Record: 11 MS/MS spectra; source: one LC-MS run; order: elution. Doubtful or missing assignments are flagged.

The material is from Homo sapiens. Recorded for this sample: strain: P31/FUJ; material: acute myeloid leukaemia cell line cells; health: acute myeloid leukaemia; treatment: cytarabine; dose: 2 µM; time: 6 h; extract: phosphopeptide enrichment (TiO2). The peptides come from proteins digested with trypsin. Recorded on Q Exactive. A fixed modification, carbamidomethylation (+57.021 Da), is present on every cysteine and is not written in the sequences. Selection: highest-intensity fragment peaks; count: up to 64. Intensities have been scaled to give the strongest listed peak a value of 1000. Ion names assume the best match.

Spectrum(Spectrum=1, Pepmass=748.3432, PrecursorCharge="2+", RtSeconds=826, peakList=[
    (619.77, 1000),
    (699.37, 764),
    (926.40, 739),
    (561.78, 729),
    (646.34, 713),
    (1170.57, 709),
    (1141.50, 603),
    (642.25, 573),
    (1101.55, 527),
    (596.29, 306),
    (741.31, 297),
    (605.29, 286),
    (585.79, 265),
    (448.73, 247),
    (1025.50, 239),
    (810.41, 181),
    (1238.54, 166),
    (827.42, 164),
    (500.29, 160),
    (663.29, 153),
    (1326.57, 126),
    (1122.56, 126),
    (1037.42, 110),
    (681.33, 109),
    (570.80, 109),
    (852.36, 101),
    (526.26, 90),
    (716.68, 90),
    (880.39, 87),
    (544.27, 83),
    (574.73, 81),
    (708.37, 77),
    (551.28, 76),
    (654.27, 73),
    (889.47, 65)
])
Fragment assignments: 642.25 -> y6; 741.31 -> y7; 926.40 -> y9; 1141.50 -> y11; 1238.54 -> y12; 619.77 -> y12^2; 663.29 -> y13^2; 544.27 -> y6-98; 852.36 -> y8-17; 1037.42 -> y10-17; 654.27 -> y13-18^2
Leading candidate: VASPSQGQVGSSS(ph)PK (prob. 55%); else VASPSQGQVGSS(ph)SPK (prob. 20%); else VASPSQGQVGS(ph)SSPK (prob. 15%)

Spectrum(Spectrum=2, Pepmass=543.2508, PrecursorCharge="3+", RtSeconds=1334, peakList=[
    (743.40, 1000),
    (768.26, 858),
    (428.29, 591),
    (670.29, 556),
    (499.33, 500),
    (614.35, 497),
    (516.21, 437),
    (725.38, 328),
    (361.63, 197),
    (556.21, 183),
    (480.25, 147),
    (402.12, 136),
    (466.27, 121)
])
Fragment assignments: 428.29 -> y4; 499.33 -> y5; 614.35 -> y6; 743.40 -> y7; 725.38 -> y7-18; 768.26 -> b7-18; 556.21 -> b10-18^2
Leading candidate: ETPHS(ph)PGVEDAPIAK (prob. 60%); else ET(ph)PHSPGVEDAPIAK (prob. 30%)

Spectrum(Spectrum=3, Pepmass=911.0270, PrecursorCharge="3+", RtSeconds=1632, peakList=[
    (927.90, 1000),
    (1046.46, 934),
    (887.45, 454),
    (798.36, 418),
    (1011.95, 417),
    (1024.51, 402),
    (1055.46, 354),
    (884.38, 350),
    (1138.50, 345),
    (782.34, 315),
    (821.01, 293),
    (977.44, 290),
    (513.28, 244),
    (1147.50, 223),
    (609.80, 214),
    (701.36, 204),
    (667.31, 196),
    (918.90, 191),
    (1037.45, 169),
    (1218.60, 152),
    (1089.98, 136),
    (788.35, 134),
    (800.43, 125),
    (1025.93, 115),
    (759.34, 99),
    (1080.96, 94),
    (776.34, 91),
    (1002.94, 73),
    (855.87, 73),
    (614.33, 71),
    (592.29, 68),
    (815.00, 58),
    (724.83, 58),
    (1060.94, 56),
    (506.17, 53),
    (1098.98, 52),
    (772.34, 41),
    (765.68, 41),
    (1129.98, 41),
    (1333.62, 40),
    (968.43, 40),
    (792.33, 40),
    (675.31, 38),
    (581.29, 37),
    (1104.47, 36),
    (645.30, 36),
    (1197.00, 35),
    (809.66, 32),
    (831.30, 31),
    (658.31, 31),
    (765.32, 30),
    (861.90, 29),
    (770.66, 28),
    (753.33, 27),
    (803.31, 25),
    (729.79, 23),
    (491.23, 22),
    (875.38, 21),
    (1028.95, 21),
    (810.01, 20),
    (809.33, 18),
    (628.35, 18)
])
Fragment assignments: 513.28 -> y5; 614.33 -> y6; 701.36 -> y7; 800.43 -> y8; 887.45 -> y9; 1024.51 -> y10; 581.29 -> y11^2; 1218.60 -> y12; 609.80 -> y12^2; 1333.62 -> y13; 667.31 -> y13^2; 724.83 -> y14^2; 798.36 -> y15^2; 855.87 -> y16^2; 884.38 -> y17^2; 927.90 -> y18^2; 977.44 -> y19^2; 1060.94 -> y20^2; 1104.47 -> y21^2; 658.31 -> y13-18^2; 875.38 -> y17-18^2; 918.90 -> y18-18^2; 968.43 -> y19-18^2; 1011.95 -> y20-98^2; 1055.46 -> y21-98^2; 1098.98 -> y22-98^2; 1147.50 -> y23-98^2; 506.17 -> b5-18
Leading candidate: ATS(ph)PSSS(ph)VSGDFDDGHHSVSTPGPSR (prob. 70%); else AT(ph)SPSSS(ph)VSGDFDDGHHSVSTPGPSR (prob. 15%); else ATS(ph)PSSSVS(ph)GDFDDGHHSVSTPGPSR (prob. 5%)

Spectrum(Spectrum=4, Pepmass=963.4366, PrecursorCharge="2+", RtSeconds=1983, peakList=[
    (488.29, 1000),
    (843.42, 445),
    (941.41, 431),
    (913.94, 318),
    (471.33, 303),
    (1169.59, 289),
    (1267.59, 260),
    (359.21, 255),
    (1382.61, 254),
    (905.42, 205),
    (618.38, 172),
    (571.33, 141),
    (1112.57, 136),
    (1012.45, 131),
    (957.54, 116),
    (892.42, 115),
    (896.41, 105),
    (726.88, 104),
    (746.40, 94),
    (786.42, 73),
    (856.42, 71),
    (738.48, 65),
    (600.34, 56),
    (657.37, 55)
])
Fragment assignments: 488.29 -> y4; 941.41 -> y8; 1012.45 -> y9; 1267.59 -> y12; 1382.61 -> y13; 571.33 -> y5-98; 786.42 -> y7-98; 843.42 -> y8-98; 1112.57 -> y11-98; 1169.59 -> y12-98; 896.41 -> b10-18
Leading candidate: ASIANSDGPTAGSQT(ph)PPFK (prob. 80%); else ASIANSDGPTAGS(ph)QTPPFK (prob. 10%)

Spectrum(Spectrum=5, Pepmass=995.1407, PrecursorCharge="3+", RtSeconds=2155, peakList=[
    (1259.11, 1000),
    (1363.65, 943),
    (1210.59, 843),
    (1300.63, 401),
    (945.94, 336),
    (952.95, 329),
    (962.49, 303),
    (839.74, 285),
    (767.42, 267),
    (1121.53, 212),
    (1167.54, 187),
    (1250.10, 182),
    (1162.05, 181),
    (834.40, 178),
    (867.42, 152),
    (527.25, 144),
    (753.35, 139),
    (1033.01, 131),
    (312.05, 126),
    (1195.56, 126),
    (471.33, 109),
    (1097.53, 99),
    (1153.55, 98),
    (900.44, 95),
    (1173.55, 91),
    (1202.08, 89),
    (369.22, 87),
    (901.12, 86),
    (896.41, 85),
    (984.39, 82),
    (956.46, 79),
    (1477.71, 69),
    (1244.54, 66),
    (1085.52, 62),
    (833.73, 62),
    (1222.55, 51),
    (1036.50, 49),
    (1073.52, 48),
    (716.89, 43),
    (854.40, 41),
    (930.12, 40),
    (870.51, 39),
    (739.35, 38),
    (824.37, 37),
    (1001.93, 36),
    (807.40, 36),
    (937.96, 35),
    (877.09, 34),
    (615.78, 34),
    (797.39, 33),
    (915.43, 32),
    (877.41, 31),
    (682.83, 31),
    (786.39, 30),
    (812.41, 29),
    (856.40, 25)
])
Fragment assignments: 870.51 -> y7; 716.89 -> y12^2; 767.42 -> y13^2; 1033.01 -> y18^2; 1097.53 -> y19^2; 1162.05 -> y20^2; 1210.59 -> y21^2; 1259.11 -> y22^2; 1153.55 -> y20-17^2; 1202.08 -> y21-17^2; 1250.10 -> y22-18^2; 1300.63 -> y23-98^2; 1036.50 -> b10-98; 962.49 -> precursor-98^3
Leading candidate: VSVT(ph)PPEESQNSDTPPRPDRLPLDEK (prob. 90%)
Calculated mass: 2982.3972 Da

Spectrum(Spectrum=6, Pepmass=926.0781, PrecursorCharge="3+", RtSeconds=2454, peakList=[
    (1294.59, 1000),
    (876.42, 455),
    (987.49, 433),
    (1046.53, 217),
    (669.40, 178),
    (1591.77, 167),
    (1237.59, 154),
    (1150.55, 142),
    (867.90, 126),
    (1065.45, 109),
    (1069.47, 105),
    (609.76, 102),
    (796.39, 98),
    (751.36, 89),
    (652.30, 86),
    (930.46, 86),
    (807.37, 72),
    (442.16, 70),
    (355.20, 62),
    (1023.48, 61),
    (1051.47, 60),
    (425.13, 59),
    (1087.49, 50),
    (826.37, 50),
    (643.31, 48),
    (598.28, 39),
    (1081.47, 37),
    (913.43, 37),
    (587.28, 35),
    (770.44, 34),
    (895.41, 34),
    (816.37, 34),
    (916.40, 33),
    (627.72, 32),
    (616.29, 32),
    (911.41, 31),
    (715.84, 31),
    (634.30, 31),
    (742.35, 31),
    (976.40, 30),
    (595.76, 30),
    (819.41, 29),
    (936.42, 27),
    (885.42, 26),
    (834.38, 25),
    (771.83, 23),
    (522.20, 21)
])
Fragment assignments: 669.40 -> y6; 770.44 -> y7; 930.46 -> y8; 987.49 -> y9; 1150.55 -> y10; 1237.59 -> y11; 1294.59 -> y12; 1591.77 -> y15; 796.39 -> y15^2; 634.30 -> b7; 913.43 -> y8-17; 355.20 -> b4-18; 616.29 -> b7-18; 1087.49 -> b12-98
Leading candidate: TASISSSPS(ph)EGTPTVGSYGCTPQSLPK (prob. 35%); else TASISSSPSEGT(ph)PTVGSYGCTPQSLPK (prob. 25%); else TASISSS(ph)PSEGTPTVGSYGCTPQSLPK (prob. 15%)

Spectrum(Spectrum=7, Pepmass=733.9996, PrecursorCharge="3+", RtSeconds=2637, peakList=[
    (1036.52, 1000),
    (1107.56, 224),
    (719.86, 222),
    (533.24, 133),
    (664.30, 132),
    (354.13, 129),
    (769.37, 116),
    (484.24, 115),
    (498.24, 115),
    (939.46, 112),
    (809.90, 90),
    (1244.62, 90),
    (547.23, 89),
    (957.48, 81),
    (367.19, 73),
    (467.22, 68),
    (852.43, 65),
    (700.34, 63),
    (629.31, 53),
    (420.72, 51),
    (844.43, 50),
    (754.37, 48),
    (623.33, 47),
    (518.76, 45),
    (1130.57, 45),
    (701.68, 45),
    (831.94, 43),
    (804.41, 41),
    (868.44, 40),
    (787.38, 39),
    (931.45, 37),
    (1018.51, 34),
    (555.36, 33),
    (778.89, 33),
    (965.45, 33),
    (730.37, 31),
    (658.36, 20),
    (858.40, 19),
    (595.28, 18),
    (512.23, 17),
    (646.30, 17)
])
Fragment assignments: 623.33 -> y5; 852.43 -> y8; 939.46 -> y9; 1036.52 -> y10; 518.76 -> y10^2; 1107.56 -> y11; 1244.62 -> y12; 719.86 -> y14^2; 467.22 -> b4; 595.28 -> b5; 547.23 -> b9^2; 1018.51 -> y10-18; 754.37 -> y15-98^2; 664.30 -> b6-98; 858.40 -> b8-98; 498.24 -> b9-98^2
Leading candidate: (ac)-SSHLQS(ph)PPHAPSSAAFGFPR (prob. 90%)
Calculated mass: 2198.9899 Da

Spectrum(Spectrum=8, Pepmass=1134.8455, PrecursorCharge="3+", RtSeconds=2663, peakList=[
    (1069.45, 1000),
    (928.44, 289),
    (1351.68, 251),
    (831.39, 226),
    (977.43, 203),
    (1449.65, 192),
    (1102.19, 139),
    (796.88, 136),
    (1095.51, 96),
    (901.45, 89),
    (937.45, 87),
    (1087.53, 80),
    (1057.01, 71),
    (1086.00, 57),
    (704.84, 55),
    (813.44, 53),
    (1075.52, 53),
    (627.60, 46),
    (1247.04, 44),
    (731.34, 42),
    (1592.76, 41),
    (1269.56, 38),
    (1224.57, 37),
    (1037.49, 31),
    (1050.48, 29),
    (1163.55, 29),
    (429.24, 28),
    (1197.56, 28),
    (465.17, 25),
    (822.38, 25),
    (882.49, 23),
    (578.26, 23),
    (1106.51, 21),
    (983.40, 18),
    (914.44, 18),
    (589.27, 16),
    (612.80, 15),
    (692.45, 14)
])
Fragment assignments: 589.27 -> y7; 731.34 -> y9; 901.45 -> y11; 1087.53 -> y12; 1224.57 -> y13; 612.80 -> y13^2; 704.84 -> y15^2; 1592.76 -> y17; 796.88 -> y17^2; 977.43 -> y20^2; 429.24 -> b4; 813.44 -> b8; 1449.65 -> b14; 822.38 -> b16^2; 831.39 -> y18-98^2; 928.44 -> y20-98^2; 1057.01 -> y23-98^2; 1351.68 -> b14-98; 1102.19 -> precursor-98^3
Leading candidate: KKGDGVLDS(ph)PDSGLPPS(ph)PSPSHWGLAAGGGGGER (prob. 85%)
Calculated mass: 3401.5079 Da

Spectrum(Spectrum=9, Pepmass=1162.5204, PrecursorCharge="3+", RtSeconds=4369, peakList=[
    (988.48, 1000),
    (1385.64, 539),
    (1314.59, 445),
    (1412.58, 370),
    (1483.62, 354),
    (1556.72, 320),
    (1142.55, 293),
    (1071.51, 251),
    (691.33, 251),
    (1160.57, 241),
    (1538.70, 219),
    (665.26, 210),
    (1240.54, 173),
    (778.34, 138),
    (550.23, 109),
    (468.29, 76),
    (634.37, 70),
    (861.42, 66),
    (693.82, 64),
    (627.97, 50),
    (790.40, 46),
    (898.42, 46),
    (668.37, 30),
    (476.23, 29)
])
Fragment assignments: 550.23 -> y4; 665.26 -> y5; 778.34 -> y6; 988.48 -> y8; 1240.54 -> y10; 1412.58 -> y12; 1483.62 -> y13; 468.29 -> b4; 693.82 -> b12^2; 1071.51 -> y9-98; 1142.55 -> y10-98; 1314.59 -> y12-98; 1385.64 -> y13-98; 1538.70 -> y28-98^2; 634.37 -> b6-98; 898.42 -> b8-18; 1556.72 -> b14-18
Leading candidate: LTPRPS(ph)PSPMIESTPMSIAGDAT(ph)PLLDEMDR (prob. 60%); else LTPRPSPS(ph)PMIESTPMSIAGDAT(ph)PLLDEMDR (prob. 20%); else LT(ph)PRPSPSPMIESTPMSIAGDAT(ph)PLLDEMDR (prob. 5%)

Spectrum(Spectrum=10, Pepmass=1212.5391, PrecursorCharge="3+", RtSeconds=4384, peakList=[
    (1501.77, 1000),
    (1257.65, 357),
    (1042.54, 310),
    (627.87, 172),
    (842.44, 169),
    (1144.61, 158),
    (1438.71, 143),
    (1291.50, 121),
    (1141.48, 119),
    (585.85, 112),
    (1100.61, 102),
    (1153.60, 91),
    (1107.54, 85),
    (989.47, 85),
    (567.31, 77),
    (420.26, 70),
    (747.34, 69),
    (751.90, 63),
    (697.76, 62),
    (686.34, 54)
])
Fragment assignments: 567.31 -> y5; 842.44 -> y7; 1042.54 -> y9; 1257.65 -> y11; 1501.77 -> y13; 1291.50 -> b12-98
Leading candidate: IVS(ph)DGEDEDDSFKDTSSINPFNTSLFQFSSVK (prob. 15%); else IVSDGEDEDDS(ph)FKDTSSINPFNTSLFQFSSVK (prob. 15%); else IVSDGEDEDDSFKDTSS(ph)INPFNTSLFQFSSVK (prob. 10%); else IVSDGEDEDDSFKDTS(ph)SINPFNTSLFQFSSVK (prob. 10%)

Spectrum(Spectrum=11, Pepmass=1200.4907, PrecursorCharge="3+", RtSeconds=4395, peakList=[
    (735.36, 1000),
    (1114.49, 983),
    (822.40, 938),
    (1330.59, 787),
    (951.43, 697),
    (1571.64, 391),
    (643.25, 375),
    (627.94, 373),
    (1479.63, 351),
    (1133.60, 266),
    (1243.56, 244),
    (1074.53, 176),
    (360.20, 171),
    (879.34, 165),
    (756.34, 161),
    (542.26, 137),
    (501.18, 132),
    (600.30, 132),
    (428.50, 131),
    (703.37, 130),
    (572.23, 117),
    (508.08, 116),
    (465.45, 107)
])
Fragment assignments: 360.20 -> y4; 735.36 -> y7; 822.40 -> y8; 951.43 -> y9; 1114.49 -> y10; 1243.56 -> y11; 1330.59 -> y12; 1571.64 -> y15-98
Leading candidate: EKPS(ph)FIDLETFNAGSDVGS(ph)DSEYESPFMGGAR (prob. 45%); else EKPSFIDLETFNAGS(ph)DVGS(ph)DSEYESPFMGGAR (prob. 20%); else EKPSFIDLET(ph)FNAGSDVGS(ph)DSEYESPFMGGAR (prob. 15%)